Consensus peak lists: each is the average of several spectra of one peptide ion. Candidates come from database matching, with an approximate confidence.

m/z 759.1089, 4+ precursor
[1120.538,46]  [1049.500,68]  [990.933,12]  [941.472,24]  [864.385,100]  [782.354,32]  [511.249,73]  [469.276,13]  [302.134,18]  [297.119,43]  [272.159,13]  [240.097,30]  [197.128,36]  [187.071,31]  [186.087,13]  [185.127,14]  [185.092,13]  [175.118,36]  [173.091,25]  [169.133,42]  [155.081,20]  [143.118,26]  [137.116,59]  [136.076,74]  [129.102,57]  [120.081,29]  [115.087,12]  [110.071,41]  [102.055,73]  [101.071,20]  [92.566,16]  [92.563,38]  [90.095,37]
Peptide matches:
1. EQGLTPVLCIGETEAENEAGKTEEVC[+57.0215]AR	60%
Interpreted peaks: 101.071 imm Q | 102.055 a1 | 169.133 PV-CO internal | 175.118 y1 | 186.087 QG internal | 187.071 GE internal | 197.128 PV internal | 240.097 b2-H2O | 272.159 GLT internal | 297.119 b3-H2O | 302.134 TEA internal | 511.249 b5-H2O | 782.354 y14²⁺ | 864.385 y7 | 941.472 b9 | 1049.500 y9 | 1120.538 y10

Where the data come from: Source species: Escherichia coli. Which fragmentation method? HCD.